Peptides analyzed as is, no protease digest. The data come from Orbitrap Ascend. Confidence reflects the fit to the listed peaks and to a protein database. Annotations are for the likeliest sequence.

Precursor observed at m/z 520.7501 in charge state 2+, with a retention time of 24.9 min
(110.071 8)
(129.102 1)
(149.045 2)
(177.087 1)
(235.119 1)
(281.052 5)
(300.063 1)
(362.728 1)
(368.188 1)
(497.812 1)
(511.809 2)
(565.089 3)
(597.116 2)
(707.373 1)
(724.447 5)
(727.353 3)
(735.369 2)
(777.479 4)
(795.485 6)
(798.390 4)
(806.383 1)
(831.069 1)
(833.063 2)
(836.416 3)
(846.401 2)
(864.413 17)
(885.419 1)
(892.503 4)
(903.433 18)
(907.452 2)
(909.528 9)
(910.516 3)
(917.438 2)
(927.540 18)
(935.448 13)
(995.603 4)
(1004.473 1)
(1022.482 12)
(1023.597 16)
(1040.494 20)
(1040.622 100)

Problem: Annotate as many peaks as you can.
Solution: imm H 110.07; y2 177.09; b2 235.12; b6 2+ 368.19; a6 707.37; PRWSAE internal 727.35; b6 735.37; y7 806.38; a7 836.42; b7-H2O 846.40; b7 864.41; y8-H2O 885.42; y8 903.43; a8 907.45; b8-H2O 917.44; b8 935.45; precursor 1040.49

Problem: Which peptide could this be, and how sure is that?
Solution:
1) HPRWSAEAS (prob. 99%)

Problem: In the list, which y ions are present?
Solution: y2, y7 and y8.

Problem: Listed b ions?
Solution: b2, b6, b7 and b8.

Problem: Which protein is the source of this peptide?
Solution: Transport and Golgi organization protein 1 homolog (MIA3, Q5JRA6), residues 1713 to 1721.

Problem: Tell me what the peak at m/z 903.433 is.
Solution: m/z 903.433 is assigned as y8, that is, the last 8 residues (PRWSAEAS), charge 1+.